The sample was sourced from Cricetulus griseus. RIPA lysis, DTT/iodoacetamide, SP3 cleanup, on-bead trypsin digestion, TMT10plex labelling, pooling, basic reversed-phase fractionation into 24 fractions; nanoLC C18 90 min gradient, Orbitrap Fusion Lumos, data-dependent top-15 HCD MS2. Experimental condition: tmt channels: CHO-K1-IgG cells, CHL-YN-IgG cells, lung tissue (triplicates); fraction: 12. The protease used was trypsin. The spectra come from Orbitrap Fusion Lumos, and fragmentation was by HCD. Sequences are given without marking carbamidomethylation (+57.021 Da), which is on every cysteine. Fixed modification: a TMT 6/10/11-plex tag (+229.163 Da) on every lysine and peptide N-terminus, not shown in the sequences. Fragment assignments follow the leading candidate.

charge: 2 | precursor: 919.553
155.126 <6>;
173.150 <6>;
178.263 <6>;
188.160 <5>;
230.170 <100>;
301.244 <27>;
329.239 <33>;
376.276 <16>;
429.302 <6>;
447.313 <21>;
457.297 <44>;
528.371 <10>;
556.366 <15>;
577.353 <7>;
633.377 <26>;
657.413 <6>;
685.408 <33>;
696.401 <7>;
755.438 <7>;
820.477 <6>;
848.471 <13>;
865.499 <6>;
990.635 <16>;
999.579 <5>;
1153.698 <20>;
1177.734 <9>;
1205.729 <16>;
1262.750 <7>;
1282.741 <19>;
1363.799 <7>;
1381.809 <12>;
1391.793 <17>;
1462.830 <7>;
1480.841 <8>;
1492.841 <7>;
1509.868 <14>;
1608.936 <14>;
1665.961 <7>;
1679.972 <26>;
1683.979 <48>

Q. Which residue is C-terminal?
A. Residue: lysine (K).

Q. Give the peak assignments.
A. 230.17 -> cleaved tag, 301.24 -> a1, 329.24 -> b1, 376.28 -> y1, 429.30 -> a2, 447.31 -> y2, 457.30 -> b2, 528.37 -> a3, 556.37 -> b3, 577.35 -> y6++, 633.38 -> y4, 657.41 -> a4, 685.41 -> b4, 696.40 -> b8++, 755.44 -> y9++, 820.48 -> a5, 848.47 -> b5, 990.64 -> y5, 1153.70 -> y6, 1177.73 -> a6, 1205.73 -> b6, 1262.75 -> b7, 1282.74 -> y7, 1363.80 -> y8-H2O, 1381.81 -> y8, 1391.79 -> b8, 1462.83 -> b9, 1492.84 -> y9-NH3, 1509.87 -> y9

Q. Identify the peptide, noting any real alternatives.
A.
* VQVEYKGEAK | very strong, 99%